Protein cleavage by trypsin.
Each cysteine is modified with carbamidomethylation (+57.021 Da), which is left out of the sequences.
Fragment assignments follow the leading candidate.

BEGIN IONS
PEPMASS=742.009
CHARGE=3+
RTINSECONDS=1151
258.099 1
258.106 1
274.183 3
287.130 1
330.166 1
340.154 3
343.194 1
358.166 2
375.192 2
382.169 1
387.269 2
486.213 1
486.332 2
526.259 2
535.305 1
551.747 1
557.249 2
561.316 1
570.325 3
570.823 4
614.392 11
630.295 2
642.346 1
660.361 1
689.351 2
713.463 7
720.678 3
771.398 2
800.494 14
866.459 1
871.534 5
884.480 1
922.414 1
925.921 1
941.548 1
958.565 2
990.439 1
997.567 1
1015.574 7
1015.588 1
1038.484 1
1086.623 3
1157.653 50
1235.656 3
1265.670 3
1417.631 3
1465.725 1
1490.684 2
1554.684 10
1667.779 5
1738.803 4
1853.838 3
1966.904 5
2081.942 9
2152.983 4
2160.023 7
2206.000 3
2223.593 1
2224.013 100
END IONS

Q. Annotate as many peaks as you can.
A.
| m/z | ion |
|---|---|
| 2224.013 | precursor |
| 1554.684 | y13 |
| 2081.942 | y18 |
| 1966.904 | y17 |
| 1667.779 | y14 |
| 1738.803 | y15 |
| 2152.983 | y19 |
| 720.678 | precursor-64^3+ |
| 1853.838 | y16 |
| 1417.631 | y12 |
| 1490.684 | y13-64 |
| 557.249 | b6 |
| 375.192 | y3 |
| 630.295 | b12^2+ |
| 689.351 | y6 |
| 358.166 | y3-17 |
| 1038.484 | y9-64 |
| 486.213 | b5 |
| 258.106 | b3 |
| 922.414 | b9 |
| 551.747 | y9^2+ |

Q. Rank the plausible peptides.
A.
  AADLDAIHDTVHEM(+15.99)AKDEAR [0.99]

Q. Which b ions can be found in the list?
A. b3, b5, b6, b9 and b12.